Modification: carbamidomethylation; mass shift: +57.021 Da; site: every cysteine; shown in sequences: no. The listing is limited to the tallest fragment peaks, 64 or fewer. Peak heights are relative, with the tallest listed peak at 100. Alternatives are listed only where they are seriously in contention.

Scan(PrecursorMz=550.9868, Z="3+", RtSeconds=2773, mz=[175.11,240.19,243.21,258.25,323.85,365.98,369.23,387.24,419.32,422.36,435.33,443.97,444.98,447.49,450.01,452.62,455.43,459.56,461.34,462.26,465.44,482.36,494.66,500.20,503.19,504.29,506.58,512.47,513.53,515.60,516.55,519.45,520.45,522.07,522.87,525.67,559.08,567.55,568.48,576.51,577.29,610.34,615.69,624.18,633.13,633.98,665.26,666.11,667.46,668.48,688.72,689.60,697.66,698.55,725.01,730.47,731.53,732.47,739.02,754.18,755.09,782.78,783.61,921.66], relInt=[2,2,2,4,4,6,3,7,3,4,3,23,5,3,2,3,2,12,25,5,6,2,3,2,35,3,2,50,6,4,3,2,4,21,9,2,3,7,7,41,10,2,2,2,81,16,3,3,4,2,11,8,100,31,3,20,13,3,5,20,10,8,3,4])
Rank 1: SGLELQHRPVVLFR, 0.99
Chemical formula: C75H123N23O19
Precursor mass error: +1.2 ppm
Share of listed intensity explained: 67%
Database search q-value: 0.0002
Neutral mass: 1649.939 Da
Order taken from the database: P9-V11, L12-F13
Peak labels: 175.11 (y1) | 435.33 (y3) | 730.47 (y6) | 443.97 (y7^2) | 512.47 (y8^2) | 576.51 (y9^2) | 633.13 (y10^2) | 697.66 (y11^2) | 754.18 (y12^2) | 503.19 (y12^3) | 782.78 (y13^2) | 522.07 (y13^3) | 258.25 (b3) | 387.24 (b4) | 500.20 (b5) | 921.66 (b8) | 461.34 (b8^2) | 739.02 (b13^2) | 369.23 (b4-H2O) | 482.36 (b5-H2O) | 610.34 (b6-H2O) | 688.72 (y11-H2O^2 or y11-NH3^2)

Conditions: Source species: Sus scrofa domesticus. Sample details: strain: Pietrain; material: ejaculated spermatozoa; health: mature fertile; fraction: gel band 3; extract: SDS extraction, SDS-PAGE in-gel tryptic digest. The digest was prepared with trypsin. Instrument: LTQ Orbitrap Velos (fragmentation by CID). The fragment scans are low resolution (about ±0.5 m/z).